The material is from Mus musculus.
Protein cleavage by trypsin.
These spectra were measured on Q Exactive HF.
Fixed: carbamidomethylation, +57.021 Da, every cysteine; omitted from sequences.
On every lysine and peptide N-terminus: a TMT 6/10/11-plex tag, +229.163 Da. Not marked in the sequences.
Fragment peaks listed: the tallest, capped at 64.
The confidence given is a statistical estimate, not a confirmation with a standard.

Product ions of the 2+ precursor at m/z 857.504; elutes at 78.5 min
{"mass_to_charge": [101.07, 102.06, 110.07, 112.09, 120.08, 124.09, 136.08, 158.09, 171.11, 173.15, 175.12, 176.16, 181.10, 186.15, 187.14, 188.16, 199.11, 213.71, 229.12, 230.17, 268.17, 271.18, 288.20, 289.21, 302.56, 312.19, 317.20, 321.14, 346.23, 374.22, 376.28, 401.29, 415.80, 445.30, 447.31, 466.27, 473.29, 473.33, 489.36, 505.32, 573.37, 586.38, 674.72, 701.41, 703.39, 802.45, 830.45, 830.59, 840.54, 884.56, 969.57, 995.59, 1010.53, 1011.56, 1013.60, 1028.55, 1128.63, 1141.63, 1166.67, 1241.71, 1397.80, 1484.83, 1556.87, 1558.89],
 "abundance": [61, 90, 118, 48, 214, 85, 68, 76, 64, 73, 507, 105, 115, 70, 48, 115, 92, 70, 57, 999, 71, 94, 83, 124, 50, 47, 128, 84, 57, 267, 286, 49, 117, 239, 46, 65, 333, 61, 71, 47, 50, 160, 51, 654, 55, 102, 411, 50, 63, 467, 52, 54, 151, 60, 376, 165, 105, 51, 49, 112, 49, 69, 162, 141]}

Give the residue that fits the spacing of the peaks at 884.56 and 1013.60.
The gap is 129.04, which matches glutamate (E), residue mass 129.04.

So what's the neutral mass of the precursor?
1712.993 Da [(m/z − 1.00728) × 2].

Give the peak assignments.
175.12  y1 +R
288.20  y2 +L
401.29  y3 +I
573.37  y5 +AT
884.56  y8 +PTI
1013.60  y9 +E
1128.63  y10 +D
1241.71  y11 +L
1397.80  y13 +GV
317.20  b1 +S
374.22  b2 +G
473.29  b3 +V
586.38  b4 +L
701.41  b5 +D
830.45  b6 +E
1028.55  b8 +PT
1141.63  b9 +I
158.09  y1-NH3
271.18  y2-NH3
995.59  y9-H2O
1010.53  b8-H2O
289.21  a1
346.23  a2
445.30  a3
802.45  a6
171.11  internal PT-CO
181.10  internal PT-H2O
199.11  internal PT
229.12  internal LD
312.19  internal PTI
102.06  Imm-E
112.09  Imm-R-NH3
230.17  tag ion

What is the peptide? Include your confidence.
SGVLDEPTIATILR, probability 99%

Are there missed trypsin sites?
There are none.

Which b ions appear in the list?
b1, b2, b3, b4, b5, b6, b8 and b9.

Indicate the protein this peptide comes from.
Serine/threonine-protein kinase OSR1 (Oxsr1, Q6P9R2), residues 115 to 128; number of other genes with the same peptide: 1.

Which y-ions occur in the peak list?
y1, y2, y3, y5, y8, y9, y10, y11 and y13.